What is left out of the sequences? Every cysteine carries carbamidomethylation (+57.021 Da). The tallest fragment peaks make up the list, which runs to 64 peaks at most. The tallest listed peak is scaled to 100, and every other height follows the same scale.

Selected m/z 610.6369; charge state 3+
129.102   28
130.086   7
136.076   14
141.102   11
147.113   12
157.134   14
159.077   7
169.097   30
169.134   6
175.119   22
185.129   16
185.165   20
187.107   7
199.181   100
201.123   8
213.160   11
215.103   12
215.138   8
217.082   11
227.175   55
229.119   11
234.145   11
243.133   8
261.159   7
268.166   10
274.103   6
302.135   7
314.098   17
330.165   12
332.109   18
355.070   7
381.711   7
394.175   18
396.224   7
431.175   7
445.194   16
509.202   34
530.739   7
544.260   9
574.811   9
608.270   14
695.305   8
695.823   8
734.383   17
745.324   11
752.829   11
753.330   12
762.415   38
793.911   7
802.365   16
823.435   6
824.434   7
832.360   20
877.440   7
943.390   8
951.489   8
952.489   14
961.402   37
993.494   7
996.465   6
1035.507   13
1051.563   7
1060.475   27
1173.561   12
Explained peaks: 147.11 = y1 +K, 234.15 = y2 +S, 394.18 = y3 +C, 509.20 = y4 +N(+0.98), 608.27 = y5 +V, 745.32 = y6 +H, 832.36 = y7 +S, 961.40 = y8 +E, 1060.48 = y9 +V, 530.74 = y9^2, 1173.56 = y10 +L, 752.83 = y13^2 +DSE, 802.37 = y14^2 +V, 227.18 = b2 +IL, 129.10 = y1-18, 130.09 = y1-17, 943.39 = y8-18, 199.18 = a2, 185.17 = internal LV-28, 187.11 = internal VD-28, 201.12 = internal VE-28, 213.16 = internal LV, 215.10 = internal VD, 215.14 = internal EL-28, 217.08 = internal SE, 229.12 = internal VE, 243.13 = internal EL, 302.14 = internal VDS, 314.10 = internal DSE-18, 330.17 = internal SEL, 332.11 = internal DSE, 431.18 = internal VDSE, 445.19 = internal DSEL, 753.33 = y13^2 iso1
Call: ILVDSELVESHVN(+0.98)CSK
P(correct): 99%
PTMs: deamidation on N13; Molecular formula: C77H128N20O29S; Theoretical neutral mass: 1828.8877 Da; Precursor error: +0.6 ppm; Explained intensity: 65%; Bond coverage: 12 of 15; Precursor neutral mass: 1828.889 Da; Order not shown by the fragments: D4-E6

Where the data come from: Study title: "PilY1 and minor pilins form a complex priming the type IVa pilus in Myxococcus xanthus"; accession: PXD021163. The origin of the sample is Myxococcus xanthus DK 1622. The sample: strain: DK1622 derivative. Proteins were digested with trypsin. MS/MS acquired on Q Exactive.